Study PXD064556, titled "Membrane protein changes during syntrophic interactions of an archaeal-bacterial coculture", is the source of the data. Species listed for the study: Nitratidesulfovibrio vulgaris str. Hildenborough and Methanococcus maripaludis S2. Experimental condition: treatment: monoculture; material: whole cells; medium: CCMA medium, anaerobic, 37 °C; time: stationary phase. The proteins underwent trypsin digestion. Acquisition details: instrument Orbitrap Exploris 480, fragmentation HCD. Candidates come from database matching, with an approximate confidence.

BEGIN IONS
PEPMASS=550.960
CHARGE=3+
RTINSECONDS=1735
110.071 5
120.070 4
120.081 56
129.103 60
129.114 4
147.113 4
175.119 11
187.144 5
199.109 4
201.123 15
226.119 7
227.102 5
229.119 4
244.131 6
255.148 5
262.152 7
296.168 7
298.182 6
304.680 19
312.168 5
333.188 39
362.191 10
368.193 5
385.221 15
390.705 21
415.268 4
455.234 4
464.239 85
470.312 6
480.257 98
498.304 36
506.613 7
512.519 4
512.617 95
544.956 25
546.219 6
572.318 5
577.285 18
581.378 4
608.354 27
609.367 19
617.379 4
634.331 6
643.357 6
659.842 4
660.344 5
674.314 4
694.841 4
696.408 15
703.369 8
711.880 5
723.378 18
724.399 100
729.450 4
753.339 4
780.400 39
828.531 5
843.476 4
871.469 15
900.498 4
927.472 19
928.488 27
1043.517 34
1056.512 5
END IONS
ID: DLRIPEFGDKFASR
ID confidence: 0.99
Elemental formula: C74H115N21O22; Calculated monoisotopic mass: 1649.8526 Da; Cleavages seen: 13 of 13; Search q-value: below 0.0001; Species: Methanococcus maripaludis; Precursor neutral mass: 1649.858 Da
Interpreted peaks:
175.12: y1
262.15: y2
333.19: y3
480.26: y4
608.35: y5
304.68: y5++
723.38: y6
362.19: y6++
780.40: y7
390.71: y7++
927.47: y8
464.24: y8++
1056.51: y9
577.29: y10++
711.88: y12++
512.62: y13+++
229.12: b2
385.22: b3
498.30: b4
298.18: b5++
724.40: b6
871.47: b7
928.49: b8
1043.52: b9
659.84: b11++
296.17: y5-NH3++
455.23: y8-H2O++
703.37: y12-NH3++
368.19: b3-NH3
201.12: a2
470.31: a4
696.41: a6
843.48: a7
900.50: a8
544.96: parent-H2O+++
199.11: int PE-CO
227.10: int PE
244.13: int DK
546.22: int PEFGD
674.31: int PEFGDK
120.08: immonium F
129.11: immonium R
660.34: b11++ iso1